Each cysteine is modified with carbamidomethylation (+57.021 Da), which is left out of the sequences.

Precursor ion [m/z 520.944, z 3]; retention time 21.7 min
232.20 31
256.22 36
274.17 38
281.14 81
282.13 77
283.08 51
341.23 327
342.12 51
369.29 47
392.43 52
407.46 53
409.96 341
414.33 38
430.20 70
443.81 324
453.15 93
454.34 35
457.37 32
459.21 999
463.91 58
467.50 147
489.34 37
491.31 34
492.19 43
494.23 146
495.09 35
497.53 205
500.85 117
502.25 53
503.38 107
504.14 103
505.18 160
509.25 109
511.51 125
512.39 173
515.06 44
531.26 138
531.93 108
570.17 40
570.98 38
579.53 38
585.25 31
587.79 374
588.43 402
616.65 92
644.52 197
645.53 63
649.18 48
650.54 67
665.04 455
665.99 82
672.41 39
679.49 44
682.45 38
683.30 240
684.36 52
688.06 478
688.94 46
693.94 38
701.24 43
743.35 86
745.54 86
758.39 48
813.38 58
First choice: ADSIIKDCEVVRR (99%)
Mods: only the fixed ones
Chemical formula: C64H113N21O22S
Calculated monoisotopic mass: 1559.8090 Da
Matched intensity: 42%
Backbone bonds with an ion: 8 of 12
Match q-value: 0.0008
Organism: Chlamydomonas reinhardtii
Explained peaks:
  274.17 b3+
  409.96 y6++
  459.21 y11+++
  467.50 y7++
  497.53 y12+++
  512.39 y4-NH3+
  531.26 y8++
  587.79 y9++
  644.52 y10++
  688.06 y11++
  693.94 b12++
  743.35 b7+
  745.54 y12++

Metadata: Species of origin: Chlamydomonas reinhardtii. Sample conditions: run type: fraction series; material: whole cells; fraction: 50. Digestion enzyme: trypsin. Fragmentation by CID. Fragment tolerance: 0.5 m/z.